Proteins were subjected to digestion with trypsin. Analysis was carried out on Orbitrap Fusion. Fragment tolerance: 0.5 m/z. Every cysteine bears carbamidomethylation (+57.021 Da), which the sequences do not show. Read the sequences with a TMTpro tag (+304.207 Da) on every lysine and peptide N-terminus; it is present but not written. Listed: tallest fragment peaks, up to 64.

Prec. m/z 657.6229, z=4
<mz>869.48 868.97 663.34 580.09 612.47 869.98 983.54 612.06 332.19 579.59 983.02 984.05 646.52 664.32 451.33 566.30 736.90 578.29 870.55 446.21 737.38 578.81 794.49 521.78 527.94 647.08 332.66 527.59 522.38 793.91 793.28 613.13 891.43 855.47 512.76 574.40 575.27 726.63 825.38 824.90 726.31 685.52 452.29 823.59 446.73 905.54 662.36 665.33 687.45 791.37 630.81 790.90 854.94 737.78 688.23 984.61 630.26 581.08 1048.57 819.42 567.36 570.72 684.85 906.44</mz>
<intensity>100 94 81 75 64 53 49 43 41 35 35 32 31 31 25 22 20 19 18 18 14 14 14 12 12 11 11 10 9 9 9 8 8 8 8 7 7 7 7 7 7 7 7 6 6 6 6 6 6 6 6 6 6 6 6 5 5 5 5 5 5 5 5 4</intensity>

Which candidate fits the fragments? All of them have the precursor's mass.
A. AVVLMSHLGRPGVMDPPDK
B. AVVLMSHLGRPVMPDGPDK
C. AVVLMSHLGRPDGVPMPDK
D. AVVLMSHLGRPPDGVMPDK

AVVLMSHLGRPDGVPMPDK, choice C.

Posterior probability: 99%
Fragment matches: {"y3++": 332.19, "y5++": 446.21, "y1": 451.33, "y1 M+1": 452.29, "b7++ or b12-H2O+++": 521.78, "b12+++": 527.94, "y2": 566.30, "y2 M+1": 567.36, "b3": 574.40, "b8++": 578.29, "b14+++": 580.09, "b15+++": 612.06, "y9++": 630.26, "y3": 663.34, "y3 M+1": 664.32, "b10++": 684.85, "b4": 687.45, "y11++": 736.90, "b12++": 790.90, "y12++": 793.91, "y4": 794.49, "b13++": 819.42, "b14++": 869.48, "y5": 891.43, "b16++": 983.54}